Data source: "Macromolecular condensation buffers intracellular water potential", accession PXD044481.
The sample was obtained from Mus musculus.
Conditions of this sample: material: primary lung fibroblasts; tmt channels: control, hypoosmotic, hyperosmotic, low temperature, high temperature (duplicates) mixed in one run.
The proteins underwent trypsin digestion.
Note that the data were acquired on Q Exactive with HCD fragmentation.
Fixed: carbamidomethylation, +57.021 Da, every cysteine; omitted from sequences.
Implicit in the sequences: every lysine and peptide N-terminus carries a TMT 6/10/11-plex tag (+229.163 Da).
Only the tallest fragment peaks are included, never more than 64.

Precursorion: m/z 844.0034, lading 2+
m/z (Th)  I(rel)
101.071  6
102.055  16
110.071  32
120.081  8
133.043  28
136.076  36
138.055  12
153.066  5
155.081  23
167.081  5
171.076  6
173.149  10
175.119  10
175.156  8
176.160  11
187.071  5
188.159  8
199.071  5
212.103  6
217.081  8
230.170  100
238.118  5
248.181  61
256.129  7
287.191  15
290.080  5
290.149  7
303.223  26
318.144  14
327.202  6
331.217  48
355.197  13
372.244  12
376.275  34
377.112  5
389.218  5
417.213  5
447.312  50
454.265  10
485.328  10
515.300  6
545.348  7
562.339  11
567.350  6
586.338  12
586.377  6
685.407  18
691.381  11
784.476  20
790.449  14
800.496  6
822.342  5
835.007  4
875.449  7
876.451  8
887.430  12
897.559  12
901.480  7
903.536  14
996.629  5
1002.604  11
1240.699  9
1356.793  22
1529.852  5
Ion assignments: 102.055 is immonium E, 230.170 is tag ion, 238.118 is int(PSA-H2O), 256.129 is int(PSA), 303.223 is a1, 331.217 is b1, 355.197 is int(PSAV), 376.275 is y1, 447.312 is y2, 454.265 is int(PSAVV), 515.300 is b3, 562.339 is y3, 567.350 is int(PSAVVI), 586.338 is b4, 685.407 is b5, 691.381 is y4, 784.476 is b6, 790.449 is y5, 835.007 is p-H2O++, 897.559 is b7, 903.536 is y6, 996.629 is b8, 1002.604 is y7, 1240.699 is b10, 1356.793 is y11
Sequences that fit:
- TPSAVVIVEDAK - near certain, 99%
PTMs: only the fixed ones
Formula: C70[13C]8H133N15[15N]2O23
Matched intensity: 52%
Bond coverage: 10 of 11
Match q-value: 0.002
Taxon: Mus musculus
Observed mass: 1685.992 Da
Specificity: one end was not made by the enzyme
Stretches of unproven order: P2-S3